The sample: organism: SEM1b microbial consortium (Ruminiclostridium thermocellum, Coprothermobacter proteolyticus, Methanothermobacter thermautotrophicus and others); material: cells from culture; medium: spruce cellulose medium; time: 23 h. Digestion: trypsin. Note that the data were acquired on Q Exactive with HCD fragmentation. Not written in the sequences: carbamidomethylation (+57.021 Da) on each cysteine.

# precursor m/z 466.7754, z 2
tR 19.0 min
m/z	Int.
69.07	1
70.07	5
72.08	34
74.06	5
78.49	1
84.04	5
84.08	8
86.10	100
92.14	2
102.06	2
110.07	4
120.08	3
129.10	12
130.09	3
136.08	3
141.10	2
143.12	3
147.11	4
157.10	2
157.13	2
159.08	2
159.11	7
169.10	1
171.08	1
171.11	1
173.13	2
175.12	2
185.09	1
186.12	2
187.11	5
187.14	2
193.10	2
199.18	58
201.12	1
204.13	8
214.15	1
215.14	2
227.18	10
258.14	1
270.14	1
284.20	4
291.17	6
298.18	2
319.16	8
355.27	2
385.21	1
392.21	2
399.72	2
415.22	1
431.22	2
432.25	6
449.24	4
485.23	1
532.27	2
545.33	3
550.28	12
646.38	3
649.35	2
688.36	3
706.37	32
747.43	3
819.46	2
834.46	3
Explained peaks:
- y1 +K, 147.11
- y2 +G, 204.13
- y3 +S, 291.17
- y4 +T, 392.21
- y5 +G, 449.24
- y6 +T, 550.28
- y7 +V, 649.35
- y8 +G, 706.37
- y9 +I, 819.46
- b2 +LI, 227.18
- b3 +G, 284.20
- y1-18, 129.10
- y1-17, 130.09
- y2-18, 186.12
- y2-17, 187.11
- y5-18, 431.22
- y6-18, 532.27
- y8-18, 688.36
- a2, 199.18
- internal IG-28, 143.12
- internal GV, 157.10
- internal TG, 159.08
- internal IG, 171.11
- internal VT-28, 173.13
- internal VT, 201.12
- internal GVT, 258.14
- Imm-V, 72.08
- Imm-T, 74.06
- Imm-K-17, 84.08
- Imm-L/I, 86.10
Best candidate: LIGVTGTSGK
Posterior probability: 99%
Precursor mass error: +2.6 ppm | Explained intensity: 80% | Cleavages seen: 9 of 9 | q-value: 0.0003 | Order not shown by the fragments: none